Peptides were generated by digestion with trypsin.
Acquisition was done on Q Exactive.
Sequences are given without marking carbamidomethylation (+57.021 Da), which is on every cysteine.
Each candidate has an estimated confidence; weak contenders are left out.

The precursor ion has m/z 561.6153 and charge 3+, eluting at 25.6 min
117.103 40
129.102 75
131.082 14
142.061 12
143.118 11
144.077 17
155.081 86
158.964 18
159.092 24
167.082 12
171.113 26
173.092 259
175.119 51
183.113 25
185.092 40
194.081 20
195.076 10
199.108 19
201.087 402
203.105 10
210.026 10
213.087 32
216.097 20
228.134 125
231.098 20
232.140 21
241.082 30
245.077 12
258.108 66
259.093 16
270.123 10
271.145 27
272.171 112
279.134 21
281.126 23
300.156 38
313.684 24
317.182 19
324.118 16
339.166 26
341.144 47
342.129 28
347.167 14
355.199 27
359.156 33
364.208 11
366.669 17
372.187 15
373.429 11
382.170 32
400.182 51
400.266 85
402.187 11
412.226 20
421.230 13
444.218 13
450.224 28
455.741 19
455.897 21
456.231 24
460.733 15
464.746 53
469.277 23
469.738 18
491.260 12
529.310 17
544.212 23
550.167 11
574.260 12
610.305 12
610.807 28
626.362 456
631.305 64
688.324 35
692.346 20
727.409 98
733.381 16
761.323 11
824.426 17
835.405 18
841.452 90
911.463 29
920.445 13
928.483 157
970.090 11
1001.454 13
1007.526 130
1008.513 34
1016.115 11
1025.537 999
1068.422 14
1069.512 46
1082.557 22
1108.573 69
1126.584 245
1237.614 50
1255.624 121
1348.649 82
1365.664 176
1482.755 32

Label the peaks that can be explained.
| m/z | ion |
|---|---|
| 167.082 | internal PS-H2O |
| 171.113 | internal TP-CO |
| 173.092 | a2 |
| 175.119 | y1 |
| 185.092 | internal PS |
| 199.108 | internal TP |
| 201.087 | b2 |
| 203.105 | internal ET-CO |
| 213.087 | internal ET-H2O |
| 216.097 | internal NT |
| 228.134 | internal VQ |
| 231.098 | internal ET |
| 258.108 | internal QE |
| 272.171 | y2 |
| 300.156 | b3 |
| 313.684 | y5 2+ |
| 341.144 | internal QET-H2O |
| 355.199 | y6-H2O 2+ |
| 359.156 | internal QET |
| 364.208 | y6 2+ |
| 400.182 | internal TPSN |
| 400.266 | y3 |
| 412.226 | y7-H2O 2+ |
| 421.230 | y7 2+ |
| 455.741 | y8-H2O 2+ |
| 456.231 | y8-NH3 2+ |
| 464.746 | y8 2+ |
| 529.310 | y4 |
| 626.362 | y5 |
| 692.346 | y12 2+ |
| 727.409 | y6 |
| 824.426 | y7-NH3 |
| 841.452 | y7 |
| 911.463 | y8-NH3 |
| 928.483 | y8 |
| 1007.526 | y9-H2O |
| 1008.513 | y9-NH3 |
| 1025.537 | y9 |
| 1108.573 | y10-H2O |
| 1126.584 | y10 |
| 1237.614 | y11-H2O |
| 1255.624 | y11 |
| 1365.664 | y12-H2O |
| 1482.755 | y13 |

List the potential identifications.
{"AEVQETPSNTPEKPR": "almost certain, 99%"}

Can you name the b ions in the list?
b2 and b3.